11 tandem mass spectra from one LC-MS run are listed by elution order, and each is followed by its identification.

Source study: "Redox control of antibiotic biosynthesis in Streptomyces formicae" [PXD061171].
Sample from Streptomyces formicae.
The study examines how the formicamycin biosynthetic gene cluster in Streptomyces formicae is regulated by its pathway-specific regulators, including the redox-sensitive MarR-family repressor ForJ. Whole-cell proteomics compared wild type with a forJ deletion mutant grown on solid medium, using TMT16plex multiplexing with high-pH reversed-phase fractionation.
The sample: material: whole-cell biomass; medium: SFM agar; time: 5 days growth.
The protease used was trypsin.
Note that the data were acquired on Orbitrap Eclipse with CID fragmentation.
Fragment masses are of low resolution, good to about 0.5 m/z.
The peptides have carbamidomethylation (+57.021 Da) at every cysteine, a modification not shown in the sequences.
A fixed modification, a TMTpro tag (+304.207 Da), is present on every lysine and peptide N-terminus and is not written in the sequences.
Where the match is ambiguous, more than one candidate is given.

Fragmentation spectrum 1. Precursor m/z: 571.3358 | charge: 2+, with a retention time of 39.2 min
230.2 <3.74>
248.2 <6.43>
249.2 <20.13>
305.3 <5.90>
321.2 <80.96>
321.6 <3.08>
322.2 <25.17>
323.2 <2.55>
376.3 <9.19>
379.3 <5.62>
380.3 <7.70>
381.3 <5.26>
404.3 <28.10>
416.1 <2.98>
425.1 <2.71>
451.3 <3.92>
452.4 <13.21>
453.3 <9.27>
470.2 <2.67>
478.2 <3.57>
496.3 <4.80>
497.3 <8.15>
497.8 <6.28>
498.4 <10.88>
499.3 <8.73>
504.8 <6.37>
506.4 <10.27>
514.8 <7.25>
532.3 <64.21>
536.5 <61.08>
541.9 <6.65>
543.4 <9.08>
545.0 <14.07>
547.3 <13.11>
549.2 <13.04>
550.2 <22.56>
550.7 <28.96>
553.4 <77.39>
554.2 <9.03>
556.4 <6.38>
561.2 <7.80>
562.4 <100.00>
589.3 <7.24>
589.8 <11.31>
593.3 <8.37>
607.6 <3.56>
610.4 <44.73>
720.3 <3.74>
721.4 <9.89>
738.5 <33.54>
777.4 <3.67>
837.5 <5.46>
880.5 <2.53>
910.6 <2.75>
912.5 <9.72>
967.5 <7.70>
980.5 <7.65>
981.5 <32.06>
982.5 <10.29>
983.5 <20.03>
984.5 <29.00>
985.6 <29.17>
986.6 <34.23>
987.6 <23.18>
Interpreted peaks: 562.4 (prec-H2O++), 532.3 (b2+), 610.4 (y6+), 738.5 (y7+), 404.3 (b1+), 721.4 (y7-NH3+), 376.3 (a1+), 593.3 (y6-NH3+), 967.5 (b7+), 496.3 (y5-NH3+), 720.3 (y7-H2O+), 416.1 (y4+), 880.5 (b6+)
First choice: VQPPPGSR, very high, 99%
Mods: only the fixed ones | Theoretical neutral mass: 1140.6576 Da | Explained intensity: 30% | Cleavages seen: 5 of 7 | From protein: Putative sulfite oxidase (KY5_4620c, A0A291QDJ4)

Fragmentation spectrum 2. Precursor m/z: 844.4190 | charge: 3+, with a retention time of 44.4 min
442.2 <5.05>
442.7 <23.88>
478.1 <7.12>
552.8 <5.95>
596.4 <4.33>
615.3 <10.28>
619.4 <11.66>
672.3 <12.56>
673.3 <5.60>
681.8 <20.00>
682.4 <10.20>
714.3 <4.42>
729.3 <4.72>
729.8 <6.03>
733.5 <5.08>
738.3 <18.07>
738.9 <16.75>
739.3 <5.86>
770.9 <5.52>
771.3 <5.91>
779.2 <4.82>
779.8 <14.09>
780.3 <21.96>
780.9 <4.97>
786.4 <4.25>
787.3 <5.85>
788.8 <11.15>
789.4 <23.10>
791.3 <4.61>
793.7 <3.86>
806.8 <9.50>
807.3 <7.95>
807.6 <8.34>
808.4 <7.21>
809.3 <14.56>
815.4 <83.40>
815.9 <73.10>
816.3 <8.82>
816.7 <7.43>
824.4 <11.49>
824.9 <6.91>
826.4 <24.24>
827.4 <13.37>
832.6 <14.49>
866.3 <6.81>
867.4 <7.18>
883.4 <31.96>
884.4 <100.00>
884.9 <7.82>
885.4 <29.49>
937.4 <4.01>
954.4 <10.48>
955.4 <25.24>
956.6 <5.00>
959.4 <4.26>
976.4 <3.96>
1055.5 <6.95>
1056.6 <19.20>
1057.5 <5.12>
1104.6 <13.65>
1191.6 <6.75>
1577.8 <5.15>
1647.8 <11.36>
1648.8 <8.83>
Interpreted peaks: 884.4 (y8+), 815.4 (b15-H2O++), 955.4 (y9+), 442.7 (y8++), 789.4 (b14++), 681.8 (b12++), 1056.6 (y10+), 738.3 (b13++), 779.8 (b14-H2O++), 1104.6 (b9+), 619.4 (b4+), 824.4 (b15++), 1647.8 (b15+), 1648.8 (b15+ iso1), 867.4 (y8-NH3+), 1191.6 (b10+), 787.3 (y7+), 1057.5 (y10+ iso1), 733.5 (b5+), 956.6 (y9+ iso1), 714.3 (y14++), 959.4 (b7-NH3+), 937.4 (y9-H2O+), 976.4 (b7+)
First choice: GSAVNQDGASNGLTAPNGPSQER, high, 90%
Mods: only the fixed ones | Theoretical neutral mass: 2530.2333 Da | Explained intensity: 49% | Cleavages seen: 10 of 22

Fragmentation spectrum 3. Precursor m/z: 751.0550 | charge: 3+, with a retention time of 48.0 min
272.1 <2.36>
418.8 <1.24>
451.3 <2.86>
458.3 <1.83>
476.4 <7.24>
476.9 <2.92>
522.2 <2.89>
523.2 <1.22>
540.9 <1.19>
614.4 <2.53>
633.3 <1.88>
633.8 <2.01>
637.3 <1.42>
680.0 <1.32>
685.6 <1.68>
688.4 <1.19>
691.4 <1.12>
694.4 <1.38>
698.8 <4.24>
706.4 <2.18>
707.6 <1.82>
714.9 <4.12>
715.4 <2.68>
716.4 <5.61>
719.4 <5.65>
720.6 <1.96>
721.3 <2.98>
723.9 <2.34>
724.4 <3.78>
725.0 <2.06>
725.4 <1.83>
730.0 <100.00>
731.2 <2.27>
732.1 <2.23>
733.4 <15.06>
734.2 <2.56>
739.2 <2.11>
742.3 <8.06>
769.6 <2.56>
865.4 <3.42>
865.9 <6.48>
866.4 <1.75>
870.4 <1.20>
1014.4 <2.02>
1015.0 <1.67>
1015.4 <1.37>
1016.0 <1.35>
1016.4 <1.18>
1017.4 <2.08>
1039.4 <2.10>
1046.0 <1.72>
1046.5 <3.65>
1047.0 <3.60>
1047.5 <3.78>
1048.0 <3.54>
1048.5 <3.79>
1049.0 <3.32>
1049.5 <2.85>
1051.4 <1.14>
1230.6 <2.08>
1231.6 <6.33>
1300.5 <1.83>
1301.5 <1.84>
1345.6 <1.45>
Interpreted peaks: 476.4 (b3++), 714.9 (b7++), 865.4 (b10++), 522.2 (y4+), 523.2 (y4+ iso1)
First choice: KVDENAYGEDTVM(+15.99)R, high, 90%
Mods: oxidation on M13 | Theoretical neutral mass: 2250.1447 Da | Explained intensity: 7% | Cleavages seen: 3 of 13 | From protein: non-specific serine/threonine protein kinase (KY5_4129c, A0A291QCC8)

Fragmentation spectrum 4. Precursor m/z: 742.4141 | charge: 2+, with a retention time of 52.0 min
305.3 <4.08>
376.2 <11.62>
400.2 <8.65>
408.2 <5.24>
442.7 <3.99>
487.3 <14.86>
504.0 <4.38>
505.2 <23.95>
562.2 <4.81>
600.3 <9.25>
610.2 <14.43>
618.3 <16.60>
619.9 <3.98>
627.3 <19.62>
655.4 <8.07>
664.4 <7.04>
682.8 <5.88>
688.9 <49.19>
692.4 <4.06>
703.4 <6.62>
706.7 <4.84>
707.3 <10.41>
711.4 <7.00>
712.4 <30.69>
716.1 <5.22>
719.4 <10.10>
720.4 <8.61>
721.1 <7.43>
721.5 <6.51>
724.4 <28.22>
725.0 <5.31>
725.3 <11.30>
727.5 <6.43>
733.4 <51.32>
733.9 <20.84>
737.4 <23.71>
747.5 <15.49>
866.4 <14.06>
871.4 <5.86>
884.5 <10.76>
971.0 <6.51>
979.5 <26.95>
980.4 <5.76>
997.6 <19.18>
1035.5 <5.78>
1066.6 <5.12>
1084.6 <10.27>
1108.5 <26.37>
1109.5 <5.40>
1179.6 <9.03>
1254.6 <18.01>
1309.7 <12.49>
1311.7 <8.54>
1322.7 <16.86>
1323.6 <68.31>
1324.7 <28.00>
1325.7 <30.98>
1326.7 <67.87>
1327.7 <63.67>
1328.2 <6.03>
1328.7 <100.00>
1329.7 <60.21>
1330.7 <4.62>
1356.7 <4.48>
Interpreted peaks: 733.4 (prec-H2O++), 979.5 (y9+), 1108.5 (y10+), 505.2 (b2+), 737.4 (y7+), 997.6 (b6+), 618.3 (b3+), 747.5 (b4+), 487.3 (b2-H2O+ or y5+), 866.4 (y8+), 1309.7 (b10+), 376.2 (b1+), 884.5 (b5+), 1084.6 (b7+), 719.4 (a4+ or y7-H2O+), 600.3 (y6+ or b3-H2O+), 400.2 (y4+), 655.4 (b10++), 980.4 (y9+ iso1), 1109.5 (y10+ iso1), 1066.6 (b7-H2O+), 442.7 (b5++), 619.9 (b9++)
First choice: AELEHLSGPAR, very high, 99%
Mods: only the fixed ones | Theoretical neutral mass: 1482.8115 Da | Explained intensity: 30% | Cleavages seen: 9 of 10 | From protein: Transcription elongation factor GreA (greA, A0A291QE87)

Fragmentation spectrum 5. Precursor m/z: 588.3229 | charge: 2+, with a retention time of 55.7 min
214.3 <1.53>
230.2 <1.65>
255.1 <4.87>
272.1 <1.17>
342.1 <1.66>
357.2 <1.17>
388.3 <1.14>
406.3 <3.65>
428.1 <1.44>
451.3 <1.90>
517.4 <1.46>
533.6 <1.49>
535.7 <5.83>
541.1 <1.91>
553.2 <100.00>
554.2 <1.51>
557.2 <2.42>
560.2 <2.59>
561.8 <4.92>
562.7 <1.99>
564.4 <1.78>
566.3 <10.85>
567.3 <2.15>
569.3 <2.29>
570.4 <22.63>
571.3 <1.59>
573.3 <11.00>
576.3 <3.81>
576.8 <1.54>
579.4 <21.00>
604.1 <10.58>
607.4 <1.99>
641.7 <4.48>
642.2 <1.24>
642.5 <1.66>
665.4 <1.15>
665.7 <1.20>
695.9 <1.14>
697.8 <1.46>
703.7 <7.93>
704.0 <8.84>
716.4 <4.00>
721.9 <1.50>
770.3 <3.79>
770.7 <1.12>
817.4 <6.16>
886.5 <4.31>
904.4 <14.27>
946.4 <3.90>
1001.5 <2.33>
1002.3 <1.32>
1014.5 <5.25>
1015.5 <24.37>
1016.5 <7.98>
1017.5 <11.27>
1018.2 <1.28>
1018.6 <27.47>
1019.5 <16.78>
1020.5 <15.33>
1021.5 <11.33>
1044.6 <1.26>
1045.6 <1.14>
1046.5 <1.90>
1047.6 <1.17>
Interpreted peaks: 579.4 (prec-H2O++), 904.4 (b5+), 817.4 (b4+), 255.1 (y2-NH3+), 886.5 (b5-H2O+), 716.4 (b3+), 770.3 (y6+), 406.3 (b1+), 1001.5 (b6+), 569.3 (b2+), 1002.3 (b6+ iso1)
First choice: TYFTSPR, high, 90%
Mods: only the fixed ones | Theoretical neutral mass: 1174.6307 Da | Explained intensity: 16% | Cleavages seen: 6 of 6

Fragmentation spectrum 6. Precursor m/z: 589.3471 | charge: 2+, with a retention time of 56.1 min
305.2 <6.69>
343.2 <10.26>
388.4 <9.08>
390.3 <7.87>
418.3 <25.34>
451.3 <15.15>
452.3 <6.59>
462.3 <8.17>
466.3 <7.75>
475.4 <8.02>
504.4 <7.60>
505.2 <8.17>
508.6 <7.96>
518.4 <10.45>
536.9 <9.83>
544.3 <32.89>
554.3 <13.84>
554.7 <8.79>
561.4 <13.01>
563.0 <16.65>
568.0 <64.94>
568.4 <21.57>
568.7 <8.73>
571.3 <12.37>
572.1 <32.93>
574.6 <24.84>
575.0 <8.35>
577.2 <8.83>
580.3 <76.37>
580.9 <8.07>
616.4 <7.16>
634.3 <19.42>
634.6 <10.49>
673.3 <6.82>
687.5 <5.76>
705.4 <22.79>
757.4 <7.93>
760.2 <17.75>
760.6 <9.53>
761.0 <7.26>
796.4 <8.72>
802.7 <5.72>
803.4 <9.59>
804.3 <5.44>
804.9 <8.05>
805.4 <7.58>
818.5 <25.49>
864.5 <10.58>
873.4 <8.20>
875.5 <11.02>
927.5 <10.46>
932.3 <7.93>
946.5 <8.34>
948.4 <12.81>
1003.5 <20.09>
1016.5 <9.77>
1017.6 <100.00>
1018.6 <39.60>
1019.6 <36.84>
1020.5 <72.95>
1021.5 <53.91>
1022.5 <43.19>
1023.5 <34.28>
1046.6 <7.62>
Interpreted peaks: 580.3 (prec-H2O++), 544.3 (y6+), 818.5 (b5+), 418.3 (b1+), 705.4 (b4+), 1003.5 (b8+), 634.3 (b3+), 760.2 (y8+), 875.5 (b6+), 505.2 (b2+), 390.3 (a1+), 616.4 (b3-H2O+), 673.3 (y7+), 687.5 (b4-H2O+)
First choice: LSEAIGGAR, very high, 99%
Mods: only the fixed ones | Theoretical neutral mass: 1176.6787 Da | Explained intensity: 24% | Cleavages seen: 7 of 8 | From protein: ABC transporter ATP-binding protein (KY5_2387c, A0A291Q7C7)

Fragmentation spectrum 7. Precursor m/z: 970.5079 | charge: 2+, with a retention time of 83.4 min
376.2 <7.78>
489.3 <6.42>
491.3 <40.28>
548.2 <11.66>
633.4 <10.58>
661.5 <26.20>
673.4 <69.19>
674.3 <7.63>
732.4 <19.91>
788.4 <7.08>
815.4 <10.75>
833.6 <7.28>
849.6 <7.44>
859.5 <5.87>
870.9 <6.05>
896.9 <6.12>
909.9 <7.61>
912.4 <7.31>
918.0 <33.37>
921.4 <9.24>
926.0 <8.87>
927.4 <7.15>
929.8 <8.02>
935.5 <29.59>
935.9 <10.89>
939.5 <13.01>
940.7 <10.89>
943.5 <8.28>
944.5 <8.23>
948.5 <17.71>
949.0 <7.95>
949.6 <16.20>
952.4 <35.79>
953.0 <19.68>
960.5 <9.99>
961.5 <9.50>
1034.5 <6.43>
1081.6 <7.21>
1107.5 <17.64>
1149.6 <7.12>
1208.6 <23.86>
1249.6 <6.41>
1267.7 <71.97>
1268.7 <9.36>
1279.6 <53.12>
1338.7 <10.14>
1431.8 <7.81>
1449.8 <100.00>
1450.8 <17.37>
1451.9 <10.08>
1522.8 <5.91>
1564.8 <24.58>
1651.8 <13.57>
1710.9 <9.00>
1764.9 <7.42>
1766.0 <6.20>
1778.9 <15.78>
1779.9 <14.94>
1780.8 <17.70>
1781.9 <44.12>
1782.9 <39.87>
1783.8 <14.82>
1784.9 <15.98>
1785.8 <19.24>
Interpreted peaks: 1449.8 (y14+), 1267.7 (b10+), 673.4 (y6+), 1279.6 (y12+), 491.3 (b2+), 661.5 (b4+), 1564.8 (y15+), 1208.6 (y11+), 732.4 (b5+), 1107.5 (y10+), 1450.8 (y14+ iso1), 1651.8 (b14+), 548.2 (b3+), 815.4 (b6-H2O+), 633.4 (a4+), 1338.7 (b11+), 960.5 (y9+), 1268.7 (b10+ iso1), 943.5 (y9-NH3+), 1431.8 (y14-H2O+), 376.2 (b1+), 674.3 (y6+ iso1), 833.6 (b6+), 1081.6 (b8+), 788.4 (y7+), 489.3 (y4+), 1249.6 (b10-H2O+), 1766.0 (b15+), 1522.8 (b13+), 859.5 (y8+)
First choice: ADGIATFTADALAENR, very high, 99%
Mods: only the fixed ones | Theoretical neutral mass: 1938.9972 Da | Explained intensity: 55% | Cleavages seen: 15 of 15 | From protein: Protein acetyltransferase (KY5_7217, A0A291QLA6)

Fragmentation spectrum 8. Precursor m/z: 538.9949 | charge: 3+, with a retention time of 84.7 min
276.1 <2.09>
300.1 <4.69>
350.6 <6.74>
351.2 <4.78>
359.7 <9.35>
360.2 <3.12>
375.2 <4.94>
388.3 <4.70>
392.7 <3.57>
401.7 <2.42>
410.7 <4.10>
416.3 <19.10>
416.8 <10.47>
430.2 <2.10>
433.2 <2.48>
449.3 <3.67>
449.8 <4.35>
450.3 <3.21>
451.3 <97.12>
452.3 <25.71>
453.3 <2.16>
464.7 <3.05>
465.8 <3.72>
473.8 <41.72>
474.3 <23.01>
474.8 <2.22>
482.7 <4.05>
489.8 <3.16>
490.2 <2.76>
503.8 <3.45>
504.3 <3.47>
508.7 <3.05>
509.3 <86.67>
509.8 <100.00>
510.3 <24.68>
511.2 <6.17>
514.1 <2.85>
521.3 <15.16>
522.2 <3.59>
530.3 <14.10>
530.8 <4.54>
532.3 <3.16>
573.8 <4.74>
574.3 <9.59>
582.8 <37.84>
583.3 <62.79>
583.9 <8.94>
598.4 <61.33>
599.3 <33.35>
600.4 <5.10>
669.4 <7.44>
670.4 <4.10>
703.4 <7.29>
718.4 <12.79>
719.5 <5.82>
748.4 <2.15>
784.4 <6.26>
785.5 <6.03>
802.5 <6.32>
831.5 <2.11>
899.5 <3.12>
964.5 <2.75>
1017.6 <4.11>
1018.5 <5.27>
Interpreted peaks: 509.8 (b7++), 451.3 (y1+), 583.3 (b8++), 598.4 (y2+), 473.8 (b6++), 452.3 (y1+ iso1), 416.3 (b5++), 718.4 (b4+), 359.7 (b4++), 669.4 (y3+), 784.4 (y4+), 719.5 (b4+ iso1), 1017.6 (b7+), 670.4 (y3+ iso1), 449.3 (y5++), 392.7 (y4++), 532.3 (b2+), 433.2 (b1+), 831.5 (b5+)
First choice: QVSVLDAFK, very high, 99%
Mods: only the fixed ones | Theoretical neutral mass: 1613.9638 Da | Explained intensity: 54% | Cleavages seen: 7 of 8 | From protein: Cell division protein FtsZ (ftsZ, A0A291Q5K3)

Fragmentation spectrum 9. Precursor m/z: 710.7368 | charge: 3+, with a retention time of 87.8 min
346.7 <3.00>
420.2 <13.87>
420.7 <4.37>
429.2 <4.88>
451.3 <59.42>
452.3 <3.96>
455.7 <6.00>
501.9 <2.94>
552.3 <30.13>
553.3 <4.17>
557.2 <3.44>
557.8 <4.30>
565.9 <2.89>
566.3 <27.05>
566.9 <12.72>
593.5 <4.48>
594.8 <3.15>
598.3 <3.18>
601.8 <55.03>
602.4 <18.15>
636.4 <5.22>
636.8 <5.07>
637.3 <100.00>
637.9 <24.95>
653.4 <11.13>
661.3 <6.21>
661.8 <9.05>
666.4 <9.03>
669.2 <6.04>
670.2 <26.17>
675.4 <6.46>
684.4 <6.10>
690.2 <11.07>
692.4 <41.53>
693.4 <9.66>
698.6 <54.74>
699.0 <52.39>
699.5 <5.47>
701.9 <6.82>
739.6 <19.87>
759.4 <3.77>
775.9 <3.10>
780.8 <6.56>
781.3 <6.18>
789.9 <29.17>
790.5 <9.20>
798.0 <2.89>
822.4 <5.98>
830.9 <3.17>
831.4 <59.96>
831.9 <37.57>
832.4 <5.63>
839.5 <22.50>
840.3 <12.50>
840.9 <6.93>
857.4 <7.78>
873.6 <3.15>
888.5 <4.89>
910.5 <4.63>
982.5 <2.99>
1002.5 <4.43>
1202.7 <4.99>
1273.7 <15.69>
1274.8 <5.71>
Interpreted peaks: 637.3 (b9++), 831.4 (b13-H2O++), 451.3 (y1+), 601.8 (b8++), 692.4 (y4-H2O+), 552.3 (y2+), 789.9 (b12++), 566.3 (b7++), 839.5 (y5-H2O+), 739.6 (b11++), 1273.7 (b9+), 840.3 (y5-H2O+ iso1), 653.4 (y3+), 693.4 (y4-H2O+ iso1), 857.4 (y5+), 1274.8 (b9+ iso1), 636.4 (y3-NH3+), 1202.7 (b8+), 888.5 (b5+), 910.5 (y6-H2O+), 1002.5 (b6+), 553.3 (y2+ iso1), 452.3 (y1+ iso1)
First choice: LEIDLNEAAFGTTK, very high, 99%
Mods: only the fixed ones | Theoretical neutral mass: 2129.1865 Da | Explained intensity: 57% | Cleavages seen: 8 of 13 | From protein: Chaperone protein DnaJ (dnaJ, A0A291Q876)

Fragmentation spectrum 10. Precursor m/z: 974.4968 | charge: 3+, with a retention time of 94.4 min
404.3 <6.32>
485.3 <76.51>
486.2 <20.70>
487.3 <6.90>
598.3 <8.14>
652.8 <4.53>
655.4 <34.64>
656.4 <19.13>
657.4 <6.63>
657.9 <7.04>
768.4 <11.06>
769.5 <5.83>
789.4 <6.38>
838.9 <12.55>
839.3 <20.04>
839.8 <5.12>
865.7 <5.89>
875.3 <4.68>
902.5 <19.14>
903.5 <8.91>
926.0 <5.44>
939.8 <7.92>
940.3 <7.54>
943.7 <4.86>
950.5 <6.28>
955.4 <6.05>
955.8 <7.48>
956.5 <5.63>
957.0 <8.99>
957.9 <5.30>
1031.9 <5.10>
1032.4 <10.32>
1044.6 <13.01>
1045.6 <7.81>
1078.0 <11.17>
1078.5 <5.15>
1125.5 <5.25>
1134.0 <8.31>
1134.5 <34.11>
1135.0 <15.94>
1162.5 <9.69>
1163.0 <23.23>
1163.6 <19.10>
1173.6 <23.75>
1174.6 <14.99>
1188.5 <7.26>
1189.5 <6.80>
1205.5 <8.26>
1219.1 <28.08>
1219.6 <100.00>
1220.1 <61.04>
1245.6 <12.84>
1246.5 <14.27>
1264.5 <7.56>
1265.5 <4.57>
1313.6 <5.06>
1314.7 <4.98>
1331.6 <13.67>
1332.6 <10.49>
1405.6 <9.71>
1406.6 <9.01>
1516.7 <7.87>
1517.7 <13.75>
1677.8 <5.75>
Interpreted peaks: 485.3 (y5+), 655.4 (y7+), 1134.5 (b18++), 1219.1 (b20++), 1173.6 (b8+), 1163.0 (b19++), 486.2 (y5+ iso1), 839.3 (b13++), 902.5 (b5+), 656.4 (y7+ iso1), 1174.6 (b8+ iso1), 1331.6 (b10+), 1044.6 (b7+), 1245.6 (y12+), 1078.0 (b17++), 768.4 (y8+), 1332.6 (b10+ iso1), 1405.6 (y13+), 1406.6 (y13+ iso1), 903.5 (b5+ iso1), 598.3 (y6+), 1045.6 (b7+ iso1), 1188.5 (y11+), 1189.5 (y11+ iso1), 789.4 (b4+), 404.3 (b1+), 769.5 (y8+ iso1), 875.3 (y17++)
First choice: VAQWLAAESAGQCGPCYLGLPAAAR, very high, 99%
Mods: only the fixed ones | Theoretical neutral mass: 2920.4649 Da | Explained intensity: 52% | Cleavages seen: 13 of 24 | From protein: Putative Fe-S, FMN containing oxidoreductase (KY5_2690, A0A291Q835)

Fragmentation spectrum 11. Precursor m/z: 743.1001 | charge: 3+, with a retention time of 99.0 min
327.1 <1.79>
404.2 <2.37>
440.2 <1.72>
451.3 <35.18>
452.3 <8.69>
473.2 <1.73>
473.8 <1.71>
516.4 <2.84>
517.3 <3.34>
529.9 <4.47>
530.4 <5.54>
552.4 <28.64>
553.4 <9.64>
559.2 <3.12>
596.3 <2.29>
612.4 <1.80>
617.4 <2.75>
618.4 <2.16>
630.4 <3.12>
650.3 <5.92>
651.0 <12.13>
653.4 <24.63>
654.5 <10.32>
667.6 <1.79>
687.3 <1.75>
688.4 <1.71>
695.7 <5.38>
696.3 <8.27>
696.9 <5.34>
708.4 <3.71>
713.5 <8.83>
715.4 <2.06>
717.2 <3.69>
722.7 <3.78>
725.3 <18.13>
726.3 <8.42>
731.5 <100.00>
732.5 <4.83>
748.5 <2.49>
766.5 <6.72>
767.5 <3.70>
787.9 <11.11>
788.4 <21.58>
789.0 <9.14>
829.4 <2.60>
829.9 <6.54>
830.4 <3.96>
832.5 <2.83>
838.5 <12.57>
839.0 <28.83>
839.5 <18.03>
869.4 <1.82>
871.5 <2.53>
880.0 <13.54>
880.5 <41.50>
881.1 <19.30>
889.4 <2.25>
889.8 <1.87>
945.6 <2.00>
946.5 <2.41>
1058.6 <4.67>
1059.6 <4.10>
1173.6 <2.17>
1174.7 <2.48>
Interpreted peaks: 731.5 (b11++), 451.3 (y1+), 839.0 (b13++), 552.4 (y2+), 653.4 (y3+), 788.4 (b12++), 880.0 (b14-H2O++), 654.5 (y3+ iso1), 553.4 (y2+ iso1), 452.3 (y1+ iso1), 696.3 (b10++), 766.5 (y4+), 1058.6 (b7+), 529.9 (b7++), 767.5 (y4+ iso1), 517.3 (b2+), 630.4 (b3+), 832.5 (b5+), 748.5 (y4-H2O+), 404.2 (b1+), 1173.6 (b8+), 945.6 (b6+)
First choice: VILSDLIDCGALTTK, very high, 99%
Mods: only the fixed ones | Theoretical neutral mass: 2226.2791 Da | Explained intensity: 56% | Cleavages seen: 12 of 14 | From protein: Multi-component regulatory system-3 (KY5_7162, A0A291QK35)